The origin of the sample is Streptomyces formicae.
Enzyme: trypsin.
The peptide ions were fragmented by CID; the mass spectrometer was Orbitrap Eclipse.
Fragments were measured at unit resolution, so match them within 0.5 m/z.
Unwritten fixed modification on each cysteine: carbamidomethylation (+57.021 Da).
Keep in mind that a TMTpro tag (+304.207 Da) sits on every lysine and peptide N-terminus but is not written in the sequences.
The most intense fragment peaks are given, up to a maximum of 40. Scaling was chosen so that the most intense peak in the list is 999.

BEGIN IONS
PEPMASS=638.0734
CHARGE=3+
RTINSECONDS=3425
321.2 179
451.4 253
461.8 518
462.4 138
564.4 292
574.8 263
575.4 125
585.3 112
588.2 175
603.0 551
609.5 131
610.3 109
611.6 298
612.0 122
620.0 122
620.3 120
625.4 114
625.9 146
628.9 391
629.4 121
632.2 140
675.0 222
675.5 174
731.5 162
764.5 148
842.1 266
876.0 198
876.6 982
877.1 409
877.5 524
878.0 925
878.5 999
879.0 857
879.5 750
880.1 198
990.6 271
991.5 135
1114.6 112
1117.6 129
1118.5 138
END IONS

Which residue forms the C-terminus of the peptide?
Lysine (K).

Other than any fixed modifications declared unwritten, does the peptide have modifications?
No.

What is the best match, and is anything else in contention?
GQKPETVLK (prob. 0.99)

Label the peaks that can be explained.
y1 451.4 | y2 564.4 | y4 764.5 | y6 990.6 | b3 2+ 461.8 | b5 2+ 574.8 | b6 2+ 625.4 | b7 2+ 675.0 | b8 2+ 731.5 | p-H2O 3+ 632.2 | y6 isotope 991.5

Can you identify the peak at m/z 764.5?
Peak m/z 764.5 -> y4: the last 4 residues (TVLK), charge 1+.

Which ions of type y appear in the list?
y1, y2, y4 and y6.

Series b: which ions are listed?
b3, b5, b6, b7 and b8.